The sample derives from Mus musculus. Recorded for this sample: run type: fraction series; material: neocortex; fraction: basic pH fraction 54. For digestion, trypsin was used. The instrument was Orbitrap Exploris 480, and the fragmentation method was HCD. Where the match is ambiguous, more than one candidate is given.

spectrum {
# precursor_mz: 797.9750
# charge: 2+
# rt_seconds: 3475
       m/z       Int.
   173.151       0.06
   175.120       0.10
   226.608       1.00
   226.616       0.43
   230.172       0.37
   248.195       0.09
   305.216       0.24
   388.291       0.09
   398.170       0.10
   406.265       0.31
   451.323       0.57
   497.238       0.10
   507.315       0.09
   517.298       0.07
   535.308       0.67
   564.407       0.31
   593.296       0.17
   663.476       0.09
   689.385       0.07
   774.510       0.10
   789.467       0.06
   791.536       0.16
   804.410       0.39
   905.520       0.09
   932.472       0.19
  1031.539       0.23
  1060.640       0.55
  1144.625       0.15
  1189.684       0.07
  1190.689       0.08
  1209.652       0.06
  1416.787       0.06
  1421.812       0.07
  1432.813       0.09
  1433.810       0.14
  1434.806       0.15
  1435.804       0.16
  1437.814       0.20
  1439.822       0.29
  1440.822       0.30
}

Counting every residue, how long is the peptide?
Length: 9 residues.

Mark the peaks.
451.323 y1 +K(+304.21)
564.407 y2 +I
663.476 y3 +V
791.536 y4 +Q
1060.640 y7 +PGD
1189.684 y8 +E
406.265 b1 +(+304.21)-T
535.308 b2 +E
689.385 b4 +PG
804.410 b5 +D
932.472 b6 +Q
1031.539 b7 +V
1144.625 b8 +I
774.510 y4-NH3
517.298 b2-H2O
507.315 a2
789.467 p-NH3++
398.170 int PGDQ
497.238 int PGDQV
305.216 intact tag
1190.689 y8 isotope

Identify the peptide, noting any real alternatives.
(+304.21)-TEPGDQVIK(+304.21)
Confidence: high, 99%

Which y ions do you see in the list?
y1, y2, y3, y4, y7 and y8.

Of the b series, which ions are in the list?
b1, b2, b4, b5, b6, b7 and b8.

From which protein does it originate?
Period circadian protein homolog 1 (Per1, O35973), residues 1114 to 1122.

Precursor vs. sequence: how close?
The mass error is +8.2 ppm, as the calculated m/z is 797.9684.